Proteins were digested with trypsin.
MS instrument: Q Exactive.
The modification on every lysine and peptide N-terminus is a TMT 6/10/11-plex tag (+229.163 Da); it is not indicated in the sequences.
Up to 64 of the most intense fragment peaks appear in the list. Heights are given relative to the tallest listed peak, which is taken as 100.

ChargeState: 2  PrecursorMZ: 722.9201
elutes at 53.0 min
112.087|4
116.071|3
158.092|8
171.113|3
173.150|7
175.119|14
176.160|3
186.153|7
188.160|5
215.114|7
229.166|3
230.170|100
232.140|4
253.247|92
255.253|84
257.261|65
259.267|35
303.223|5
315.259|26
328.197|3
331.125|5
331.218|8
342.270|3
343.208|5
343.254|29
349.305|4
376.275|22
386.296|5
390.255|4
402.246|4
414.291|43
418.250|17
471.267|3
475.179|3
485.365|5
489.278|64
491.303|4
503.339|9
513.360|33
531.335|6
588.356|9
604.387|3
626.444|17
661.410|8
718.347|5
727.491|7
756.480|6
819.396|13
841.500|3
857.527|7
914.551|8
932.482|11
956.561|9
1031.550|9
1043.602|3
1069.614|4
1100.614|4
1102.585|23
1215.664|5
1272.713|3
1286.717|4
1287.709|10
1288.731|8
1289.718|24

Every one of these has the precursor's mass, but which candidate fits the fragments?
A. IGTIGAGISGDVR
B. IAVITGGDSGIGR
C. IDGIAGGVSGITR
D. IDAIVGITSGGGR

Option B.

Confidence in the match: 99%
Peak identities: y1 at 175.119 | y2 at 232.140 | y4 at 402.246 | y5 at 489.278 | y8 at 718.347 | y9 at 819.396 | y10 at 932.482 | y11 at 1031.550 | y12 at 1102.585 | b1 at 343.254 | b2 at 414.291 | b3 at 513.360 | b4 at 626.444 | b5 at 727.491 | b8 at 956.561 | b9 at 1043.602 | b10 at 1100.614 | y1-NH3 at 158.092 | y2-NH3 at 215.114 | y3-NH3 at 328.197 | y5-H2O at 471.267 | a1 at 315.259 | a2 at 386.296 | a3 at 485.365 | int TGGD at 331.125 | imm. R-NH3 at 112.087 | tag ion at 230.170